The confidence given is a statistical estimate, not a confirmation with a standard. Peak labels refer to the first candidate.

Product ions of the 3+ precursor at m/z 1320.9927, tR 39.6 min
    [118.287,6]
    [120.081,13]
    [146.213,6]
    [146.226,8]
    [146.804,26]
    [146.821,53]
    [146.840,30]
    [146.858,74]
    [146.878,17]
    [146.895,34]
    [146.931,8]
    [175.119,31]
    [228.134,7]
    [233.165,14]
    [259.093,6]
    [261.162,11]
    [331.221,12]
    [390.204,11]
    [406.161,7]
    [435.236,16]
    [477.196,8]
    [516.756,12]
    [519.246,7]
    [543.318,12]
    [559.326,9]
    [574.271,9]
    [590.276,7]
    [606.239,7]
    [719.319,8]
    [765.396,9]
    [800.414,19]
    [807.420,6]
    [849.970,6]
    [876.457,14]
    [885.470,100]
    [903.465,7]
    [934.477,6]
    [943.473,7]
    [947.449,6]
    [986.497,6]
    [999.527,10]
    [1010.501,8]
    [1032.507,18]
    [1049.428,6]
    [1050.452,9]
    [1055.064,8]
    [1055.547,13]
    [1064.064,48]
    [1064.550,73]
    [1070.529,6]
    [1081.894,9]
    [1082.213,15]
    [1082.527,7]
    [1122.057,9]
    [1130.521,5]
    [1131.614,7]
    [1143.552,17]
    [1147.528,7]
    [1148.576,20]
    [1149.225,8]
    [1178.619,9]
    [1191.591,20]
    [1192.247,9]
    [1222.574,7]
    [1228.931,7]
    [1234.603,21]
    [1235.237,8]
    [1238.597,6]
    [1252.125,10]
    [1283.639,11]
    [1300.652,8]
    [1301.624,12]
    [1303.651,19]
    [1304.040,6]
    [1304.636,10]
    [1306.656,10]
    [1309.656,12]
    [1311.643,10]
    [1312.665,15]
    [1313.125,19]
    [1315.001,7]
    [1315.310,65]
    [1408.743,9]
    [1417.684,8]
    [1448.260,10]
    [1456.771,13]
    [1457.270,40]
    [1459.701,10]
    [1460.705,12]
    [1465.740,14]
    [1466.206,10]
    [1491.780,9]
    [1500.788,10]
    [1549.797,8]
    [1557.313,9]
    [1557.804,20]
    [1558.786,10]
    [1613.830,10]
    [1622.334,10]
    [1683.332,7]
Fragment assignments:
175.119 y1
331.221 y2
559.326 y4
903.465 y8
1032.507 y9
516.756 y9^2
1147.528 y10
574.271 y10^2
1303.651 y11
800.414 y14^2
885.470 y16^2
999.527 y18^2
1064.064 y19^2
1456.771 y26^2
1557.313 y28^2
261.162 b2
390.204 b3
519.246 b4
590.276 b5
719.319 b6
1049.428 b9
1459.701 b13
1130.521 y10-17
876.457 y16-18^2
934.477 y17-17^2
1055.547 y19-17^2
1448.260 y26-17^2
1491.780 y27-17^2
233.165 a2
1315.001 precursor-18^3
1315.310 precursor-17^3
406.161 internal-FEE
477.196 internal-FEEA
120.081 immonium F
1457.270 y26^2 iso1
1460.705 b13 iso1
1557.804 y28^2 iso1
Hits: {"IFEEAEENSPSIIFIDEIDAVAPKRDEASGEVERR": "99%"}
Formula: C171H270N46O62
Calculated monoisotopic mass: 3959.9389 Da
Error: +4.4 ppm
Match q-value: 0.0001
Source protein: CDC48 cell division cycle protein family member (MMP0176, Q6M0U2)
Location: 262-296
Organism: Methanococcus maripaludis

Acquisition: Species in the dataset: Nitratidesulfovibrio vulgaris str. Hildenborough and Methanococcus maripaludis S2. Experimental condition: treatment: monoculture; material: whole cells; medium: CCMA medium, anaerobic, 37 °C; time: stationary phase. The protein sample was treated with trypsin for digestion. Acquired on Orbitrap Exploris 480 with HCD.